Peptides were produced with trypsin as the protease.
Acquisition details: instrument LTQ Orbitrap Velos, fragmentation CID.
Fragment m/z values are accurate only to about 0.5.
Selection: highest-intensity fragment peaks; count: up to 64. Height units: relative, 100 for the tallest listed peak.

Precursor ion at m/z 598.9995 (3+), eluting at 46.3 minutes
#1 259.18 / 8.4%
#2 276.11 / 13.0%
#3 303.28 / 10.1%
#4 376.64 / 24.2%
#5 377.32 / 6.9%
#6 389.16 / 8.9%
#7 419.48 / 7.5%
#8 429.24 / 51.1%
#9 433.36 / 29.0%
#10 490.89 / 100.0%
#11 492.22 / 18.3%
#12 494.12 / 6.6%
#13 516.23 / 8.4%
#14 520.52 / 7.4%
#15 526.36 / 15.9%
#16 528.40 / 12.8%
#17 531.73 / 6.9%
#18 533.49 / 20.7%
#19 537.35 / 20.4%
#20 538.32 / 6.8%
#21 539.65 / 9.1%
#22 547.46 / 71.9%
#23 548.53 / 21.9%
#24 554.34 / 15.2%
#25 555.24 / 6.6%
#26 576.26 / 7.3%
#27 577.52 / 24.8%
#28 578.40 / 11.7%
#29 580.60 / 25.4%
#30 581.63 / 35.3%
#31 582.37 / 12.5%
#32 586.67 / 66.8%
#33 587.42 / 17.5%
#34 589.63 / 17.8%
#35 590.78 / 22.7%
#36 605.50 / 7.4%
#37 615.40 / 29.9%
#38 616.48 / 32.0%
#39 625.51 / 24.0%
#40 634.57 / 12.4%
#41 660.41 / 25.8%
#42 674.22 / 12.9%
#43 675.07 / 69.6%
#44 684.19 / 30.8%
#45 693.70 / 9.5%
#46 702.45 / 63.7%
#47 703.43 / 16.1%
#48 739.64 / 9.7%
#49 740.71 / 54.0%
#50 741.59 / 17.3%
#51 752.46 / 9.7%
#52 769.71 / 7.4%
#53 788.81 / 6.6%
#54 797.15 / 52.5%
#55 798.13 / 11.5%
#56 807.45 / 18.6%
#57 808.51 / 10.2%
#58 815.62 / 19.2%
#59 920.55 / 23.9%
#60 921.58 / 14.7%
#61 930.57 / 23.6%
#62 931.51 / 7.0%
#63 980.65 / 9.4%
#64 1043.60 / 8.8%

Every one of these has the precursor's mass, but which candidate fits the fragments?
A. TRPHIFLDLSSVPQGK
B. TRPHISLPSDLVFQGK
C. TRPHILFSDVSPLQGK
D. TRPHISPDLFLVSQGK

Candidate A: TRPHIFLDLSSVPQGK. Tally of matched b and y ions: 20 for A, 5 for B, 7 for C and 7 for D.

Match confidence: 99%
Annotation:
429.24	y4
528.40	y5
615.40	y6
702.45	y7
815.62	y8
930.57	y9
1043.60	y10
769.71	y14²⁺
605.50	b5
303.28	b5²⁺
752.46	b6
433.36	b7²⁺
980.65	b8
490.89	b8²⁺
547.46	b9²⁺
634.57	b11²⁺
684.19	b12²⁺
625.51	b11-H2O²⁺
675.07	b12-H2O²⁺
703.43	y7 13C
931.51	y9 13C